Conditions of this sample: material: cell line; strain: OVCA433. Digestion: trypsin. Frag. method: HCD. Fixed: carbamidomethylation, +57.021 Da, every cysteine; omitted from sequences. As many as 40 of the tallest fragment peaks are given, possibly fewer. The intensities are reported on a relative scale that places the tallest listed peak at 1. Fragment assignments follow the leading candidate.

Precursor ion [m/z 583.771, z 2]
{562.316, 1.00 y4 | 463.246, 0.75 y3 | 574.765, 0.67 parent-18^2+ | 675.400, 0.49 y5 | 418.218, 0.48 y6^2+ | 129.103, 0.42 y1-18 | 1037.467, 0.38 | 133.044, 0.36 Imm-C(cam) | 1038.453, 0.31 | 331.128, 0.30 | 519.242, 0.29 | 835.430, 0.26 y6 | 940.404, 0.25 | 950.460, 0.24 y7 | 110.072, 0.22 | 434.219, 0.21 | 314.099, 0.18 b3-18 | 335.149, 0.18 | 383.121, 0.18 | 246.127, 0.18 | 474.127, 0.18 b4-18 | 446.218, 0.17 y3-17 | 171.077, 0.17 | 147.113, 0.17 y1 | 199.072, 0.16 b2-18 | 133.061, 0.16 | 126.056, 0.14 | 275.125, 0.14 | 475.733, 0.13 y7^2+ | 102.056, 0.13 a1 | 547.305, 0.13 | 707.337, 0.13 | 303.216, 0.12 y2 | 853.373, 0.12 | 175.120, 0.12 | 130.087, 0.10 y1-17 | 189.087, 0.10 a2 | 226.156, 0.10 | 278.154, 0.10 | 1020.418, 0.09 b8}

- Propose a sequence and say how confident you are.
  ESDCLVCRK (99%)

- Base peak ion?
  The signal at m/z 562.316 corresponds to y4, namely the last 4 residues (VCRK), charge 1+.

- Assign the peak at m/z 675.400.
  The peak at m/z 675.400 is the ion y5, which here means the last 5 residues (LVCRK), charge 1+.

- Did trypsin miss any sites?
  Yes, 1; the enzyme did not cut after R8.